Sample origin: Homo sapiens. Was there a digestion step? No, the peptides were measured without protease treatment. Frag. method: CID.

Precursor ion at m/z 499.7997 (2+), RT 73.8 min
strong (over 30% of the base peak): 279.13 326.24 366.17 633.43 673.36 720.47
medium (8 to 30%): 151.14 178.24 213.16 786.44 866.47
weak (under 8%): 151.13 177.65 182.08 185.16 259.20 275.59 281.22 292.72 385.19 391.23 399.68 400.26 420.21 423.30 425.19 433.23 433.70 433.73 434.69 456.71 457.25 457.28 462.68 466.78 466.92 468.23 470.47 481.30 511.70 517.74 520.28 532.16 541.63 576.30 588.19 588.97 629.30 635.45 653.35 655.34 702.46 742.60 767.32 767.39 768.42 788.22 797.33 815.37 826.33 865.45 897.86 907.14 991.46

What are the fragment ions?
182.08: y1
279.13: y2
366.17: y3
576.30: y5
673.36: y6
786.44: y7
213.16: b2
326.24: b3
423.30: b4
633.43: b6
720.47: b7
655.34: y6-H2O
768.42: y7-H2O
702.46: b7-H2O
185.16: a2

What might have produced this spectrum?
VILPPLSPY - 99%

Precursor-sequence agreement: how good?
Calculated m/z: 499.7997; error: 0.0 ppm.

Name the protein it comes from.
NADH dehydrogenase [ubiquinone] 1 alpha subcomplex subunit 3 (NDUFA3, O95167), residues 30 to 38.